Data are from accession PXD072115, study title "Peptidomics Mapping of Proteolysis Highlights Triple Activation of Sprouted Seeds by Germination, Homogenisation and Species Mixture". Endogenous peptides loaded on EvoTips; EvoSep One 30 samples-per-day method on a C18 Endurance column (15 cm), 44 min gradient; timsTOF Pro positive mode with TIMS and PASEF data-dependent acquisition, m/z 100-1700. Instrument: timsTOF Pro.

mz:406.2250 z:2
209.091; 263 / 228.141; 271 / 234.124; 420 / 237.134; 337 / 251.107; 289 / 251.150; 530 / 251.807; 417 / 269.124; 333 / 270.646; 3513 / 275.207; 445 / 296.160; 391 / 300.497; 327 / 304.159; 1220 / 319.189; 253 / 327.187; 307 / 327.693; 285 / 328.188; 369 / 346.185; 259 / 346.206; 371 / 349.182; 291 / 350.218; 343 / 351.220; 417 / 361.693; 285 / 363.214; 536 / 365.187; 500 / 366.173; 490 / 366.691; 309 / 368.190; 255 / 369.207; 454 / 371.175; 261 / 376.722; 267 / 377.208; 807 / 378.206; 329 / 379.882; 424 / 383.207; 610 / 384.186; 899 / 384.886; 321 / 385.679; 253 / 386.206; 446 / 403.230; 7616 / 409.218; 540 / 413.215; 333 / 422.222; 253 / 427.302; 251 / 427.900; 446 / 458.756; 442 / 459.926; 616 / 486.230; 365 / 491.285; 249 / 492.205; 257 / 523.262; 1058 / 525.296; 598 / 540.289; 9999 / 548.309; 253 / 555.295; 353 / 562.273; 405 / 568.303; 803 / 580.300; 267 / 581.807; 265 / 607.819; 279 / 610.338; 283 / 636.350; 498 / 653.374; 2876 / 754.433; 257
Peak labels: 237.134 int. HV | 251.150 int. IH | 270.646 y4(2+) | 304.159 y2 | 327.187 y5(2+) | 350.218 int. IHV | 366.173 int. HVE | 369.207 y6-NH3(2+) | 386.206 y3-NH3 | 403.230 y3 | 409.218 b4 | 523.262 y4-NH3 | 540.289 y4 | 636.350 y5-NH3 | 653.374 y5 | 754.433 y6
Top candidate: GTIHVER
Probability correct: 0.99
PTMs: none; Share of listed intensity explained: 63%; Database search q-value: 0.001; Protein match: Late embryogenesis abundant protein At3g53040 (LOC101492177, A0A1S3E2A8); Location: 305-311; Peptide ends: one end was not made by the enzyme